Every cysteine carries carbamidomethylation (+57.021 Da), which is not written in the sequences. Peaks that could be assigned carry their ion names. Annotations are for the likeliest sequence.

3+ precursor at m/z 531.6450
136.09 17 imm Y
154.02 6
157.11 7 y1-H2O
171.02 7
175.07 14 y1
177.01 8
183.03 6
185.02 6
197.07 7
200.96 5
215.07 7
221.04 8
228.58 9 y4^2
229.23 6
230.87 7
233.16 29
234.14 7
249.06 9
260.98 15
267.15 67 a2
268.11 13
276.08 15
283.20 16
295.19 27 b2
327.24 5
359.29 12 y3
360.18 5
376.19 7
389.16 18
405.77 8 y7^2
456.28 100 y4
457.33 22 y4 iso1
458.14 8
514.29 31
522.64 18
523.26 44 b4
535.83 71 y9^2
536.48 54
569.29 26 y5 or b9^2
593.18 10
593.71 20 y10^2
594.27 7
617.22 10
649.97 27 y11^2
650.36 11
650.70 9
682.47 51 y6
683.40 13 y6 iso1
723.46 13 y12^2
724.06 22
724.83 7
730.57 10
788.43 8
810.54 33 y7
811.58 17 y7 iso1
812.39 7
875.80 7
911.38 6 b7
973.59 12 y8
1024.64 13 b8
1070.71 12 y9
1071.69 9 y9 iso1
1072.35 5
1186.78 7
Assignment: FFIDPYKLLPLAR
Chance of being right: 0.99
Also possible: n/a
Modifications: none | Chemical formula: C80H121N17O17 | Theoretical neutral mass: 1591.9126 Da | Error: +0.3 ppm

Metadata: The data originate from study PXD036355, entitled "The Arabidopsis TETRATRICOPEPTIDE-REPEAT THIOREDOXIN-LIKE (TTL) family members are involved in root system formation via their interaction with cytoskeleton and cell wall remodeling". Sample species: Arabidopsis thaliana. Recorded for this sample: material: seedlings (2-week-old); extract: anti-GFP immunoprecipitate. Enzyme used for proteolysis: trypsin. Spectra from Orbitrap Fusion. MS2 resolution: low (0.5 m/z tolerance).